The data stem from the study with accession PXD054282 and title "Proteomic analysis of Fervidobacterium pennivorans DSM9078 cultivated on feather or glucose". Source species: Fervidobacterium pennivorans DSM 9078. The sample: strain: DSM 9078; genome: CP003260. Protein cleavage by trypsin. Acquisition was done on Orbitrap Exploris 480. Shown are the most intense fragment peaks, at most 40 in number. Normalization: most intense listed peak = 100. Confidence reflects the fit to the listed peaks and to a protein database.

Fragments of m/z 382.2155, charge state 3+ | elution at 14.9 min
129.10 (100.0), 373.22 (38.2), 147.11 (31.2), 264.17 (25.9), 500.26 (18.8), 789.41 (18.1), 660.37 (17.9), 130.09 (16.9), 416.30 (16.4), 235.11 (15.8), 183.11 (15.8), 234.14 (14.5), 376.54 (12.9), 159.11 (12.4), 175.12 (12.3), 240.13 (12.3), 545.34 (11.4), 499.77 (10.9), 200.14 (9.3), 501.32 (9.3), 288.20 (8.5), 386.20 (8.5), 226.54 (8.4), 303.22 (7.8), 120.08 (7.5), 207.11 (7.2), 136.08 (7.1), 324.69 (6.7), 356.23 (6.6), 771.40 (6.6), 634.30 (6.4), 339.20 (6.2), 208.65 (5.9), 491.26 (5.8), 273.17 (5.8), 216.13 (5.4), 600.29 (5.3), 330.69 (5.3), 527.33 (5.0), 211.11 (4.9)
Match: KQVEDELRK (prob. 0.99)
Bond coverage: 6 of 8 | Protein match: Glycosyl transferase (Ferpe_1851, H9UEF8) | Residues: 848-856 | Taxon: Fervidobacterium pennivorans | Precursor neutral mass: 1143.625 Da | Order taken from the database: K1-V3
Annotated peaks: 147.11 (y1), 303.22 (y2), 416.30 (y3), 208.65 (y3^2+), 545.34 (y4), 273.17 (y4^2+), 660.37 (y5), 330.69 (y5^2+), 789.41 (y6), 356.23 (b3), 600.29 (b5), 499.77 (b8^2+), 129.10 (y1-H2O), 130.09 (y1-NH3), 200.14 (y3-NH3^2+), 527.33 (y4-H2O), 264.17 (y4-H2O^2+), 771.40 (y6-H2O), 386.20 (y6-H2O^2+), 500.26 (y8-NH3^2+), 240.13 (b2-NH3), 120.08 (b2-H2O^2+), 339.20 (b3-NH3), 491.26 (b8-NH3^2+), 376.54 (p-NH3^3+)